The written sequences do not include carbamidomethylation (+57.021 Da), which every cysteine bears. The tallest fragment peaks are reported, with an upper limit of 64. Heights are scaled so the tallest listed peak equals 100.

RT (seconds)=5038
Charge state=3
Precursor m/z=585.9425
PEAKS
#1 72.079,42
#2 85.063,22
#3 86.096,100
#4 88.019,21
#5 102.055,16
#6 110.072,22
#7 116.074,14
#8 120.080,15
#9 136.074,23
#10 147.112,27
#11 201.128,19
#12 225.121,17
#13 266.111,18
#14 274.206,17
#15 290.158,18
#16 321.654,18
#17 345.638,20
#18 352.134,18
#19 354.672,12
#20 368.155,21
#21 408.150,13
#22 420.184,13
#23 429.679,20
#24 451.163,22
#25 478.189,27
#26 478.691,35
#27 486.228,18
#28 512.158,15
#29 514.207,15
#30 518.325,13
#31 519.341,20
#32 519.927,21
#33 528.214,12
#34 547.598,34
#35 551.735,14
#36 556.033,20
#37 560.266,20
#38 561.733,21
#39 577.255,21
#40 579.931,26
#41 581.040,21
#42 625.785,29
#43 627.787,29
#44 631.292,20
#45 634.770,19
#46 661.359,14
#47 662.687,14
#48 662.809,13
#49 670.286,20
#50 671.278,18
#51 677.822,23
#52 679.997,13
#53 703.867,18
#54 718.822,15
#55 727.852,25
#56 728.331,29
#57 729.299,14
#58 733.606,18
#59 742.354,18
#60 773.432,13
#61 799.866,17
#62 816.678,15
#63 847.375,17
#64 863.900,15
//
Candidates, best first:
1. DSVTVVSNDVVDALER + a calcium ion in place of two protons (+37.947 Da) (site open) (30%)
Neutral mass: 1754.806 Da
Peak labels: 72.079 (immonium V); 86.096 (immonium L/I); 102.055 (immonium E); 547.598 (y15^3+); 579.931 (prec-H2O^3+); 627.787 (y11^2+); 727.852 (y13^2+)

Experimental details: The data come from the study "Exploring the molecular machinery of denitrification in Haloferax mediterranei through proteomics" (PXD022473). Taxon: Haloferax mediterranei ATCC 33500. Sample conditions: strain: R-4 (ATCC 33500); material: membrane fraction (detergent micelles); genotype: wild type; treatment: anaerobic with 50 mM nitrate (denitrifying); time: 6 days anaerobic incubation; medium: 20% salt water with 0.5% yeast extract; extract: Triton X-100 solubilised membrane proteins; method: reversed-phase peptide LC, positive ESI QTOF, Auto MS/MS. enzyme=trypsin. Tandem mass spectra were obtained by CID.